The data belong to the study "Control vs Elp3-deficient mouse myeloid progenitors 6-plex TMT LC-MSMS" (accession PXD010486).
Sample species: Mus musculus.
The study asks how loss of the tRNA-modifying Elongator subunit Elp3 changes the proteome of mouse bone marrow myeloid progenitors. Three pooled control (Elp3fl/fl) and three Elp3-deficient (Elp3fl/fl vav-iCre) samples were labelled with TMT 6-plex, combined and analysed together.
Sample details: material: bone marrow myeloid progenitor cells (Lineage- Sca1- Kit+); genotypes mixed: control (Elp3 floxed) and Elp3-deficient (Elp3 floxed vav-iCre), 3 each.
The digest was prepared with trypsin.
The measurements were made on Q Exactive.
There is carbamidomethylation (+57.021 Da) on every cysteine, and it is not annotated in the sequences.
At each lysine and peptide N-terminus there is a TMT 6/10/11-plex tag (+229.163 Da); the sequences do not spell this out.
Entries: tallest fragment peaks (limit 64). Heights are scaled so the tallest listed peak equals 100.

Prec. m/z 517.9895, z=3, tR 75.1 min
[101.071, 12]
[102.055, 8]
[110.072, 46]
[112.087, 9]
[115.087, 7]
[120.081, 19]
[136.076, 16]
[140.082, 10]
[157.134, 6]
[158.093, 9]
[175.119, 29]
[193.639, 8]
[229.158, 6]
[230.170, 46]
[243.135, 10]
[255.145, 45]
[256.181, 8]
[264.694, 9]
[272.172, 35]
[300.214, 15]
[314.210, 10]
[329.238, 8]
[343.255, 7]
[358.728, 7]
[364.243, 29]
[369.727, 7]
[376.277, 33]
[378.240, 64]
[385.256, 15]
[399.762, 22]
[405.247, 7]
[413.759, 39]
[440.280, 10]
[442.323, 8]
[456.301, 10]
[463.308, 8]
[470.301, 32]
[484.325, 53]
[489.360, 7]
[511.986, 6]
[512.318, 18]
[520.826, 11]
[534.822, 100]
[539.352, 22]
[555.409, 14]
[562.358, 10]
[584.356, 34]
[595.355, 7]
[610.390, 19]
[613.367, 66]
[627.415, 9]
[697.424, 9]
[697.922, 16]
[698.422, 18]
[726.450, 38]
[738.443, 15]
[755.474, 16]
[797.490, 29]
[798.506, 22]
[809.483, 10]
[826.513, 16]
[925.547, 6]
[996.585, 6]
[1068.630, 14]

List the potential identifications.
RAVAQALEVIPR (firm)

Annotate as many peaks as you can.
m/z 175.119: y1
m/z 272.172: y2
m/z 385.256: y3
m/z 484.325: y4
m/z 613.367: y5
m/z 726.450: y6
m/z 797.490: y7
m/z 925.547: y8
m/z 996.585: y9
m/z 193.639: b1++
m/z 229.158: b2++
m/z 627.415: b4
m/z 314.210: b4++
m/z 755.474: b5
m/z 378.240: b5++
m/z 826.513: b6
m/z 413.759: b6++
m/z 470.301: b7++
m/z 1068.630: b8
m/z 534.822: b8++
m/z 584.356: b9++
m/z 158.093: y1-NH3
m/z 255.145: y2-NH3
m/z 595.355: y5-H2O
m/z 440.280: b2-NH3
m/z 539.352: b3-NH3
m/z 610.390: b4-NH3
m/z 738.443: b5-NH3
m/z 369.727: b5-NH3++
m/z 809.483: b6-NH3
m/z 405.247: b6-NH3++
m/z 511.986: parent-H2O+++
m/z 512.318: parent-NH3+++
m/z 243.135: int(LE)
m/z 101.071: Q immonium
m/z 102.055: E immonium
m/z 112.087: R-NH3 immonium
m/z 230.170: tag ion

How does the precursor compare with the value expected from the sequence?
The expected m/z is 517.9893, making the error +0.5 ppm.